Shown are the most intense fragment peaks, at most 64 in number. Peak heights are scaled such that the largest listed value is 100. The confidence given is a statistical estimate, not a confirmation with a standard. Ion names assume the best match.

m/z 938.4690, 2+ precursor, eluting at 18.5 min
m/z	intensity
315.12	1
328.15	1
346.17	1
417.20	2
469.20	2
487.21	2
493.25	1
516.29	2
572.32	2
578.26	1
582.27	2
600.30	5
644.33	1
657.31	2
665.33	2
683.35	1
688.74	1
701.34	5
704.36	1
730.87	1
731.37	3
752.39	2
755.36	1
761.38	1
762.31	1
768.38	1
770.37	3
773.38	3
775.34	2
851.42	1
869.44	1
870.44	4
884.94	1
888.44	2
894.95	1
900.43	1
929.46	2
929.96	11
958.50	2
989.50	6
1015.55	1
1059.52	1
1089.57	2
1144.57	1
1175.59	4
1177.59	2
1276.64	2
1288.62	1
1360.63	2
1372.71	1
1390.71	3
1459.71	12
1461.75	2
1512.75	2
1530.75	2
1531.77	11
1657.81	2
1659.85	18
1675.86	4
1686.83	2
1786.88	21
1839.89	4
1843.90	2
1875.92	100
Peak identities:
346.17,y3 +QQA
417.20,y4 +A
989.50,y9
1175.59,y11 +SV
1276.64,y12 +T
730.87,y14++ +AL
487.21,b5
600.30,b6 +L
701.34,b7 +T
1015.55,b10 +SVK
1144.57,b11 +E
1459.71,b14 +SEV
1530.75,b15 +A
1786.88,b17 +QQ
1372.71,y13-NH3
1686.83,y16-NH3
469.20,b5-H2O
770.37,b8-H2O
869.44,b9-H2O
870.44,b9-NH3
1512.75,b15-H2O
884.94,b17-H2O++
929.46,parent-H2O++
929.96,parent-NH3++
1875.92,parent
Plausible peptides:
1) TAQDALTSVKESEVAQQA, firm, 99%
Modifications: none; Molecular formula: C77H130N22O32; Calculated mass: 1874.9222 Da; Precursor error: +0.7 ppm; Cleavage: one end was not made by the enzyme; Order taken from the database: T1-D4, S8-V9, S12-V14

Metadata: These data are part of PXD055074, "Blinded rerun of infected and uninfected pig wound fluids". The sample material stems from Sus scrofa domesticus. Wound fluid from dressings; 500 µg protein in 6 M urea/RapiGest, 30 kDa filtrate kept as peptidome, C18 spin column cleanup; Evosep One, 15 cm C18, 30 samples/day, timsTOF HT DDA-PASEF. Sample conditions: material: wound fluid from dressing; time: 24 hours post infection (day 1); extract: endogenous peptides (30 kDa filtrate). Protein digestion was performed with trypsin. Analysis was carried out on timsTOF HT.